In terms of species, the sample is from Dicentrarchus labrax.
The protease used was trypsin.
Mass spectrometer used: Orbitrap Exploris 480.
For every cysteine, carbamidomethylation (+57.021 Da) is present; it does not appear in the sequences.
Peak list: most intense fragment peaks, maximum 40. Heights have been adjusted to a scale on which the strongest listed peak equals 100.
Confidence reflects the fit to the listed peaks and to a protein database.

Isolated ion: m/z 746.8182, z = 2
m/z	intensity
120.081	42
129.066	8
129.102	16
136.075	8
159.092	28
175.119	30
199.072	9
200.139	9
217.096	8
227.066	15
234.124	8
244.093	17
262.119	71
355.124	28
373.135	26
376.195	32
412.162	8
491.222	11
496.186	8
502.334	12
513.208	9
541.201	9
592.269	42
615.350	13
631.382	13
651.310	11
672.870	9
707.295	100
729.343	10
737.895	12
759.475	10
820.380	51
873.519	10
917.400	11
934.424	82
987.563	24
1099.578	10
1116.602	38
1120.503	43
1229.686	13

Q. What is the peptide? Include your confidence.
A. EDQWNIDTDSNR [0.99]

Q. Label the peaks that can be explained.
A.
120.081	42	unassigned
129.066	8	unassigned
129.102	16	unassigned
136.075	8	unassigned
159.092	28	Imm-W
175.119	30	y1
199.072	9	unassigned
200.139	9	unassigned
217.096	8	unassigned
227.066	15	b2-H2O
234.124	8	unassigned
244.093	17	int DQ
262.119	71	unassigned
355.124	28	b3-H2O
373.135	26	b3
376.195	32	y3
412.162	8	unassigned
491.222	11	y4
496.186	8	unassigned
502.334	12	unassigned
513.208	9	unassigned
541.201	9	b4-H2O
592.269	42	y5
615.350	13	unassigned
631.382	13	unassigned
651.310	11	unassigned
672.870	9	unassigned
707.295	100	y6
729.343	10	unassigned
737.895	12	unassigned
759.475	10	unassigned
820.380	51	y7
873.519	10	unassigned
917.400	11	y8-NH3
934.424	82	y8
987.563	24	unassigned
1099.578	10	unassigned
1116.602	38	unassigned
1120.503	43	y9
1229.686	13	unassigned
Probable co-eluting peptide: FNIENNKETLLR [z=2] - 262.119 b2, 502.334 y4, 631.382 y5, 759.475 y6, 873.519 y7, 987.563 y8, 1116.602 y9, 1229.686 y10